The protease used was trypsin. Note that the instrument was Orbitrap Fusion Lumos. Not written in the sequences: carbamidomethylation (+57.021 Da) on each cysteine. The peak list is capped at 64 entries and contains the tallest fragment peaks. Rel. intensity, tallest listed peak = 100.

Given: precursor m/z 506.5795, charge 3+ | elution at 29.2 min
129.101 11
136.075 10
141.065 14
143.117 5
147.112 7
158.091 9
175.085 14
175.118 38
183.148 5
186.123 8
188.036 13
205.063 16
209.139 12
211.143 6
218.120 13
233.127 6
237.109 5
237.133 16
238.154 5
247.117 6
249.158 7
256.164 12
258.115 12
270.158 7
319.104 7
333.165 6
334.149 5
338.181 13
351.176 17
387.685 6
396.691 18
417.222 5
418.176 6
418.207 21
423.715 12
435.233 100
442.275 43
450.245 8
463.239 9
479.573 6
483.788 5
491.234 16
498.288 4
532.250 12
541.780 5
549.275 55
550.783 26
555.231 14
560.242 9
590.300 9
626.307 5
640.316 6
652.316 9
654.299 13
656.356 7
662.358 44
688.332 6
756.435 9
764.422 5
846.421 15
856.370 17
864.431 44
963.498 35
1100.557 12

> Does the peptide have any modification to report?
Yes (oxidation on M2 and oxidation on W7).

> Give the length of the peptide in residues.
The peptide has 12 residues.

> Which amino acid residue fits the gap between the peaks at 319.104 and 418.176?
The separation is 99.072, consistent with valine (V) at residue mass 99.068.

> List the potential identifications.
GM(ox)NVHVW(ox)LNPYR
Conf.: probable, 90%

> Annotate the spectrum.
| m/z | ion |
|---|---|
| 435.233 | y3 |
| 549.275 | y4 |
| 662.358 | y5 |
| 864.431 | y6 |
| 175.118 | y1 |
| 963.498 | y7 |
| 550.783 | y8++ |
| 418.207 | y3-NH3 |
| 856.370 | b7 |
| 351.176 | internal NVH |
| 491.234 | b5-CH4SO |
| 205.063 | b2 |
| 237.133 | internal VH |
| 555.231 | b5 |
| 141.065 | b2-CH4SO |
| 338.181 | y2 |
| 218.120 | y3++ |
| 654.299 | b6 |
| 532.250 | y4-NH3 |
| 209.139 | internal VH-CO |
| 1100.557 | y8 |
| 136.075 | Imm-Y |
| 590.300 | b6-CH4SO |
| 158.091 | y1-NH3 |
| 450.245 | internal NVHV |
| 319.104 | b3 |
| 418.176 | b4 |
| 417.222 | y3-H2O |
| 626.307 | a6 |

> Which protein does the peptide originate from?
Glycosyl hydrolase-like 10 domain-containing protein (Fjoh_4809, A5FAG6), residues 117 to 128.

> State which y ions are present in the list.
y1, y2, y3, y4, y5, y6, y7 and y8.

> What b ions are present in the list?
b2, b3, b4, b5, b6 and b7.